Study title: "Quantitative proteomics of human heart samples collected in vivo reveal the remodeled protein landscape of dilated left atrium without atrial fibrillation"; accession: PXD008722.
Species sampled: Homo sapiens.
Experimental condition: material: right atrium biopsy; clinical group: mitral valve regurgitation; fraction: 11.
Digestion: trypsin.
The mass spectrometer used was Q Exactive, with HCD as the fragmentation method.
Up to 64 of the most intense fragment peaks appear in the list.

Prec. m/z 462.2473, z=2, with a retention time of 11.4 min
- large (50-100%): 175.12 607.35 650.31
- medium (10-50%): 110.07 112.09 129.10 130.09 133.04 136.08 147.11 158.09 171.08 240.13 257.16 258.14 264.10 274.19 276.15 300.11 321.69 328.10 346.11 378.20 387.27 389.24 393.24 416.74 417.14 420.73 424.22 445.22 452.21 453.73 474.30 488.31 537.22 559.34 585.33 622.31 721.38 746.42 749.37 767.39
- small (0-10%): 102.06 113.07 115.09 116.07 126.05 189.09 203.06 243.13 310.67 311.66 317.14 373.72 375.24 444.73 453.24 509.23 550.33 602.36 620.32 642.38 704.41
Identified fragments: 175.12 (y1 +R), 274.19 (y2 +V), 387.27 (y3 +L), 550.33 (y4 +Y), 607.35 (y5 +G), 317.14 (b2 +C[Carbamidomethyl]R), 537.22 (b4 +GY), 650.31 (b5 +L), 749.37 (b6 +V), 158.09 (y1-NH3), 257.16 (y2-NH3), 746.42 (y6-NH3), 373.72 (y6-NH3^2+), 300.11 (b2-NH3), 133.04 (a1), 509.23 (a4), 622.31 (a5), 721.38 (a6), 453.24 (p-H2O^2+), 453.73 (p-NH3^2+), 112.09 (imm(R-NH3)), 136.08 (imm(Y))
First choice: C[Carbamidomethyl]RGYLVR
Est. probability: 0.98
Runners-up: none in contention
Modifications: carbamidomethylation on C1
Molecular formula: C39H66N14O10S
Calculated monoisotopic mass: 922.4807 Da
Mass error: -0.7 ppm
Explained intensity: 44%
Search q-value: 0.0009
Neutral mass: 922.480 Da